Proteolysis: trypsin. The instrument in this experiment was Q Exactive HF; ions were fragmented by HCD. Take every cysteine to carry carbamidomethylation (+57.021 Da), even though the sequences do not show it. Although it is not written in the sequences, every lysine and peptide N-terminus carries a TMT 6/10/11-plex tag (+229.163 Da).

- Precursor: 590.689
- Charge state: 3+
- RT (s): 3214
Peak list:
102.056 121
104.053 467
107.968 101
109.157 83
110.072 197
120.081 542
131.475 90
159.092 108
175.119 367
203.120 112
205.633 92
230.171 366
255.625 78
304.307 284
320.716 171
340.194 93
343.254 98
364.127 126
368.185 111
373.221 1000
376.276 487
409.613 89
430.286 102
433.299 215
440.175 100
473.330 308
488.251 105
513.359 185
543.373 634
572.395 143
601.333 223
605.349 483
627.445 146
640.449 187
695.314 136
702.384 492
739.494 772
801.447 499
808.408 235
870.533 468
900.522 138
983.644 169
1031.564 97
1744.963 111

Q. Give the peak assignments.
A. y1 = 175.119; y3 = 373.221; y4 = 488.251; y5 = 601.333; y6 = 702.384; y7 = 801.447; y8 = 900.522; y9 = 1031.564; b1 = 343.254; b2 = 430.286; b3 = 543.373; b5 = 739.494; b6 = 870.533; imm M = 104.053; cleaved tag = 230.171

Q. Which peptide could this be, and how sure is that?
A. LSIPVMVVTLDPTR
Confidence in the match: near certain
Other contenders: none in contention

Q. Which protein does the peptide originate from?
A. Transmembrane protein 259 (Tmem259, F1LPC5), residues 221 to 234 (shared; other genes: 1).

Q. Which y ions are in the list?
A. y1, y3, y4, y5, y6, y7, y8 and y9.